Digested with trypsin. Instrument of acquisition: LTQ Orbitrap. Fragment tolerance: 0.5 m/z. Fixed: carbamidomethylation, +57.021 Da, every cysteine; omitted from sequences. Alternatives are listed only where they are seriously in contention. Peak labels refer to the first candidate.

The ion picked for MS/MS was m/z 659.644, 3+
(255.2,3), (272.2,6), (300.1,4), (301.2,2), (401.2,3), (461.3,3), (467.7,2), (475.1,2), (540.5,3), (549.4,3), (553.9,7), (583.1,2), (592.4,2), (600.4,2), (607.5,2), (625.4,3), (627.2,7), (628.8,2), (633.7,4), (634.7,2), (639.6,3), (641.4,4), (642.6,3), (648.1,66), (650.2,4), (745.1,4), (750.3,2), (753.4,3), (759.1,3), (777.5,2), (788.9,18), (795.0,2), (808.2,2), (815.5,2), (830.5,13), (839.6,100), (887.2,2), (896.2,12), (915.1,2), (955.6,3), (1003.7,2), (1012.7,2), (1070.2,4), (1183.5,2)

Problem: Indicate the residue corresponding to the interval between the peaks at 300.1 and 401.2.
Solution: The residue matching the gap of 101.1 is threonine (T), residue mass 101.0.

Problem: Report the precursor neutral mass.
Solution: 1975.910 Da = 3 × (m/z − 1.00728).

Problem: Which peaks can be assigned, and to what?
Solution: y5 at 461.3, y8 +DTM at 808.2, y9 +F at 955.6, y11 +ID at 1183.5, y14^2 +ANH at 753.4, y15^2 +A at 788.9, y16^2 +T at 839.6, y17^2 +L at 896.2, b2 +WL at 300.1, b3 +T at 401.2, b13^2 at 759.1, y16-H2O^2 at 830.5, b7-NH3 at 777.5

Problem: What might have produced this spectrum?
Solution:
1. WLTAANHIDFDTMAGADK - confident, 99%

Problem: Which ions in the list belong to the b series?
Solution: b2, b3 and b13.

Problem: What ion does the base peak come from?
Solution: It is y16^2 at m/z 839.6: the last 16 residues (TAANHIDFDTMAGADK), charge 2+.

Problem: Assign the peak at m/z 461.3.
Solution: Ion y5 is the peak at m/z 461.3: the last 5 residues (AGADK), charge 1+.